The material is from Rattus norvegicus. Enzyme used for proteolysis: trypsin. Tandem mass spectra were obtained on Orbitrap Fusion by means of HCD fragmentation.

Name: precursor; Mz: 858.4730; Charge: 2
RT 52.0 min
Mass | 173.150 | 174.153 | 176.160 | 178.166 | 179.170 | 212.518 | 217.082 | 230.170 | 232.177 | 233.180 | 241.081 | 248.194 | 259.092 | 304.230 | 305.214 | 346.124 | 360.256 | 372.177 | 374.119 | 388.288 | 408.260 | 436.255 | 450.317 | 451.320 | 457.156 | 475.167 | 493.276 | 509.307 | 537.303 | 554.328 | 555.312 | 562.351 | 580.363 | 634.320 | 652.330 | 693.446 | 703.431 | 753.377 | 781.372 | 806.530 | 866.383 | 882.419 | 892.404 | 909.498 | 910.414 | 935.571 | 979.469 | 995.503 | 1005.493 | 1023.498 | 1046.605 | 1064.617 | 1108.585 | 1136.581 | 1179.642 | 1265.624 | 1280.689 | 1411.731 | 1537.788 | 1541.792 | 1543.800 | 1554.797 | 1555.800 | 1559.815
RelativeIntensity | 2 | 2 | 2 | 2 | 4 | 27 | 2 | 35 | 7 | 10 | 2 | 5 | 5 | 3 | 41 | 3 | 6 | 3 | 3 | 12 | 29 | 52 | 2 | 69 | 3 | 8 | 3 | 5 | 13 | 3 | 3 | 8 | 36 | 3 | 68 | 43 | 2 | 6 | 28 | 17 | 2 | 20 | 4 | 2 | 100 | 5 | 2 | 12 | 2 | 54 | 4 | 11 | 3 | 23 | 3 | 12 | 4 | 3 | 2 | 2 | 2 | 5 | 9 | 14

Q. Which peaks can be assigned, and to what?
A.
451.320,y1 +K(+304.21)
580.363,y2 +E
693.446,y3 +L
806.530,y4 +I
935.571,y5 +E
1064.617,y6 +E
1179.642,y7 +D
1280.689,y8 +T
436.255,b1 +(+304.21)-M
537.303,b2 +T
652.330,b3 +D
781.372,b4 +E
910.414,b5 +E
1023.498,b6 +I
1136.581,b7 +L
1265.624,b8 +E
562.351,y2-H2O
1046.605,y6-H2O
634.320,b3-H2O
892.404,b5-H2O
1005.493,b6-H2O
408.260,a1
509.307,a2
753.377,a4
882.419,a5
995.503,a6
1108.585,a7
217.082,int. TD
241.081,int. EE-H2O
259.092,int. EE
346.124,int. TDE
372.177,int. EEI
374.119,int. DEE
475.167,int. TDEE
305.214,whole tag

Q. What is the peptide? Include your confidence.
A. (+304.21)-MTDEEILEK(+304.21)
Estimated probability: 0.99

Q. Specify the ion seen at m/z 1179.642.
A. m/z 1179.642 corresponds to y7, i.e. the last 7 residues (DEEILEK), charge 1+.

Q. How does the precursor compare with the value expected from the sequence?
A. Taking 858.4727 as the calculated m/z, the error equals +0.4 ppm.